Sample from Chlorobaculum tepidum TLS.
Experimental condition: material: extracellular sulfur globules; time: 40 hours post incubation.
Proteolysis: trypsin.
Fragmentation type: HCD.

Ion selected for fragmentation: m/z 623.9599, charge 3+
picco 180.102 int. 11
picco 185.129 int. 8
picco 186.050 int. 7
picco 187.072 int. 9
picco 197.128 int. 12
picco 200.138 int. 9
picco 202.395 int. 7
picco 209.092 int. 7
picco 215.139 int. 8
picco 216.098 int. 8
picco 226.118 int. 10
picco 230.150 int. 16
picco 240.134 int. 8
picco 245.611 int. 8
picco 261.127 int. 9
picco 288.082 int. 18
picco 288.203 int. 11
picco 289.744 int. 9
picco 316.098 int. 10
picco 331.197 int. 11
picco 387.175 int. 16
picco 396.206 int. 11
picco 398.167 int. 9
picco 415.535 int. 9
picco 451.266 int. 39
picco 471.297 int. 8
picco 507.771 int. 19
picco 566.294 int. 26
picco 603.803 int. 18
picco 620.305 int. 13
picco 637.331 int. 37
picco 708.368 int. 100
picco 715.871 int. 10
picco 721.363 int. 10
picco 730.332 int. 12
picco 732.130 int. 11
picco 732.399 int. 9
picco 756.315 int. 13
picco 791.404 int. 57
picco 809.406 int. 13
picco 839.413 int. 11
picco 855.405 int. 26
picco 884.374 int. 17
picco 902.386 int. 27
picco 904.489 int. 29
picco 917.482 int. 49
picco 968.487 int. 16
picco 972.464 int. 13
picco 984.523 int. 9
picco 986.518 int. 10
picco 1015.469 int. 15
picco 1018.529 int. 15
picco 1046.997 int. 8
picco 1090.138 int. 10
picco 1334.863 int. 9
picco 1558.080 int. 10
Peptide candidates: {"GDDAKEGTQLM[Oxidation]AADYLR": "99%"}
Error: +0.2 ppm
Bond coverage: 8 of 16
Protein match: Heterodisulfide reductase, subunit A/hydrogenase, delta subunit, putative (CT0867, Q8KE25)
Protein positions: 105-121
Species: Chlorobaculum tepidum
Marked peaks: 708.368 [y6] | 791.404 [y7-CH4SO] | 451.266 [y3] | 637.331 [y5] | 904.489 [y8-CH4SO] | 902.386 [b9] | 566.294 [y4] | 855.405 [y7] | 288.082 [b3] | 884.374 [b9-H2O] | 968.487 [y8] | 1015.469 [b10] | 756.315 [b8-H2O] | 620.305 [y5-NH3] | 288.203 [y2]